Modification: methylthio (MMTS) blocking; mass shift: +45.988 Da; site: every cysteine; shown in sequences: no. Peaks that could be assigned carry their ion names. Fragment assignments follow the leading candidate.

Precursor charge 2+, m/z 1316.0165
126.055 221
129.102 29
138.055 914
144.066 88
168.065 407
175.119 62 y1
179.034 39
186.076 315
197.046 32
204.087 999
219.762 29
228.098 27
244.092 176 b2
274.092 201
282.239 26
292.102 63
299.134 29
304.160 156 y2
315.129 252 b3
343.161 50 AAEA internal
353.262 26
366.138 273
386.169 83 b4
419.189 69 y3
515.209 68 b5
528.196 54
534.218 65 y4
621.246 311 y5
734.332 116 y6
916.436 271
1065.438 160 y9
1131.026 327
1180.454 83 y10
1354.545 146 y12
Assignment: DQAAEASVDENM[Oxidation]SSDSEDISDDER (99%)
Molecular formula: C99H155N29O53S
Theoretical neutral mass: 2630.0046 Da
Error: +5.3 ppm
Backbone bonds with an ion: 13 of 23
Termini: one end was not made by the enzyme
Residues whose order the peaks leave open: D1-Q2, A6-M12, S16-D18

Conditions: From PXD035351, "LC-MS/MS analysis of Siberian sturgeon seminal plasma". The analysed material came from Acipenser baerii. Proteolysis: trypsin. What were the spectra measured on? Orbitrap Exploris 480.